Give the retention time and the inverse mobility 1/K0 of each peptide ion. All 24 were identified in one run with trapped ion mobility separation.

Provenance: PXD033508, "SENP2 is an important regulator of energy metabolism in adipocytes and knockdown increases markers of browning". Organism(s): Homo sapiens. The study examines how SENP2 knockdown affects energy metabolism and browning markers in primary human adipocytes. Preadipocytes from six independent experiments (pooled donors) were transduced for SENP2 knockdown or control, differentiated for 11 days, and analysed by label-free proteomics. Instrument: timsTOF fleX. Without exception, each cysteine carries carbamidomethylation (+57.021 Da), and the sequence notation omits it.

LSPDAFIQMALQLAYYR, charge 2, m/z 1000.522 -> 1/K0 1.166, RT 80.9 min
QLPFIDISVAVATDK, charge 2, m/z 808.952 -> 1/K0 1.040, RT 69.9 min
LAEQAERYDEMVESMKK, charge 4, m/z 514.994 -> 1/K0 0.771, RT 28.1 min
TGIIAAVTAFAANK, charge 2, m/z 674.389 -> 1/K0 1.013, RT 61.7 min
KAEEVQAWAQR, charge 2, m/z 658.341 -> 1/K0 0.917, RT 9.0 min
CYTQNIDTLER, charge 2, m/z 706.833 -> 1/K0 0.963, RT 20.2 min
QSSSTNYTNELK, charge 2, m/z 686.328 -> 1/K0 0.934, RT 8.8 min
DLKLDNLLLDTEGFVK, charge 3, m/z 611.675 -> 1/K0 0.856, RT 73.9 min
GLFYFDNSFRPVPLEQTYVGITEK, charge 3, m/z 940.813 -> 1/K0 1.011, RT 71.5 min
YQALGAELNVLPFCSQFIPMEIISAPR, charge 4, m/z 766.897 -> 1/K0 0.959, RT 80.1 min
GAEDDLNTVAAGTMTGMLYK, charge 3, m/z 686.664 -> 1/K0 0.944, RT 54.8 min
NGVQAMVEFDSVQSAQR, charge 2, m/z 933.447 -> 1/K0 1.095, RT 38.5 min
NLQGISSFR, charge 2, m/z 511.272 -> 1/K0 0.828, RT 24.6 min
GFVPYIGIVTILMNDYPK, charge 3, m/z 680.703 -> 1/K0 0.968, RT 80.8 min
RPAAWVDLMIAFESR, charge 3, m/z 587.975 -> 1/K0 0.846, RT 78.5 min
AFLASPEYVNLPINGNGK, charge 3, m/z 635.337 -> 1/K0 0.910, RT 50.6 min
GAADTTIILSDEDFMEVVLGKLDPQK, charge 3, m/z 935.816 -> 1/K0 1.114, RT 80.1 min
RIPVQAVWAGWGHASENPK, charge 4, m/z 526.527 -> 1/K0 0.808, RT 37.6 min
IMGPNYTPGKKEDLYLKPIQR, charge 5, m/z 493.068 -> 1/K0 0.827, RT 23.9 min
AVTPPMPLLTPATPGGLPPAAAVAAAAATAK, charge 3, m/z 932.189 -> 1/K0 1.147, RT 76.6 min
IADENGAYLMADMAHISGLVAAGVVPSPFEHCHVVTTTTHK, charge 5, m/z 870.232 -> 1/K0 1.004, RT 77.3 min
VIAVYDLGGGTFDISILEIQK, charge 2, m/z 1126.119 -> 1/K0 1.244, RT 79.3 min
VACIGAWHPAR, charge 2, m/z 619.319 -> 1/K0 0.913, RT 16.5 min
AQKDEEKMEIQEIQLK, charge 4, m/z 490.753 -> 1/K0 0.807, RT 23.6 min